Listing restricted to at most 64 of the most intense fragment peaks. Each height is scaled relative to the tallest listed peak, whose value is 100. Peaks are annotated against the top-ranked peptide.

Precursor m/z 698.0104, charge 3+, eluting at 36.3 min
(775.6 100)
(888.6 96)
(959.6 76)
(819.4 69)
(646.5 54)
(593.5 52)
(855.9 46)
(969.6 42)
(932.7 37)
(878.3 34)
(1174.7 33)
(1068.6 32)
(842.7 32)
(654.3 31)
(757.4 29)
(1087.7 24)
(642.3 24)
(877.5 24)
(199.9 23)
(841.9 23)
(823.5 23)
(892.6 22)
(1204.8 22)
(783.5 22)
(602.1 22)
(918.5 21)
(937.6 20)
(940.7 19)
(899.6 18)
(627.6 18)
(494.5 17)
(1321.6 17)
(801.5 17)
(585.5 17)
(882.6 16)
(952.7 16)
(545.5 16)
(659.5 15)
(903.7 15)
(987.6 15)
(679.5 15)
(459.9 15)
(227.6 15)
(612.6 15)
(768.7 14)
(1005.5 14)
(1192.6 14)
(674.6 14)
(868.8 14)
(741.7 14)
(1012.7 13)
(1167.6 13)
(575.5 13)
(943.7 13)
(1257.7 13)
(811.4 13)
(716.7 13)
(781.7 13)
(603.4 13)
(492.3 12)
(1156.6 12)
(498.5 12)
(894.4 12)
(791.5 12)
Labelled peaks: 545.5 is y4, 646.5 is y5, 775.6 is y6, 888.6 is y7, 959.6 is y8, 1087.7 is y9, 1174.7 is y10, 492.3 is b4, 593.5 is b5, 819.4 is b7, 918.5 is b8, 1005.5 is b9, 1204.8 is b11, 659.5 is b12++, 741.7 is y13-H2O++, 494.5 is b9-H2O++, 791.5 is a7
Shortlist:
1. (+57.02)-FTADTPEVSQAIETELQR (confidence 70%)
2. another sequence or form (confidence 30%)

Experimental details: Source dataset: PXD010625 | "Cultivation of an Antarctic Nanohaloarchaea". Experimental condition: run type: fraction series; organism: Candidatus Nanohaloarchaeum antarcticus with Halorubrum lacusprofundi (enrichment co-culture); material: cells (whole cell protein extract); extract: SDS-PAGE gel slice, in-gel trypsin digest; fraction: gel slice 52-95 kDa. Digestion protease: trypsin. Note that the instrument was Orbitrap Fusion Lumos. Fragment masses are of low resolution, good to about 0.5 m/z.